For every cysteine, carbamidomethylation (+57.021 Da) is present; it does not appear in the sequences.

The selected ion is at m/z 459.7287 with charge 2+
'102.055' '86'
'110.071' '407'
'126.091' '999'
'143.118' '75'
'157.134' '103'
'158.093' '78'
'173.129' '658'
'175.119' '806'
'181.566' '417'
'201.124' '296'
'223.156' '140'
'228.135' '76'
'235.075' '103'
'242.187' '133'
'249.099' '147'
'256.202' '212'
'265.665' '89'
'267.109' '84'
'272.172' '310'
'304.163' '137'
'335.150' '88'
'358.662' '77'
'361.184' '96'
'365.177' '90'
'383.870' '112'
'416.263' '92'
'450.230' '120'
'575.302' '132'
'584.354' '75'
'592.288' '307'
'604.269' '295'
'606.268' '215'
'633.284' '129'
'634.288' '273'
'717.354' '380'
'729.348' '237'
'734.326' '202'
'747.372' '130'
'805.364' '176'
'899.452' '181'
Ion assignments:
175.119 → y1
361.184 → y3
606.268 → y5
734.326 → y6
805.364 → y7
158.093 → y1-NH3
358.662 → y6-H2O^2
157.134 → a2
Peptide call: LAQNMADR
Probability correct: 99%
Competing matches: none
Modified residues: none
Intensity explained: 20%
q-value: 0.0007
Protein: ER degradation-enhancing alpha-mannosidase-like protein 1 (MNL1, P38888)
Protein positions: 169-176
Protein's organism: Saccharomyces cerevisiae
Measured neutral mass: 917.443 Da
Order not fixed by the main ion series: N4-M5, A6-D7

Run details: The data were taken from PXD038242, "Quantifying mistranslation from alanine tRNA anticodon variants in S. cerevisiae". In terms of species, the sample is from Saccharomyces cerevisiae. Sample conditions: material: cells; medium: medium lacking leucine and uracil. The proteins underwent trypsin digestion. Tandem mass spectra were obtained on Orbitrap Eclipse by means of HCD fragmentation.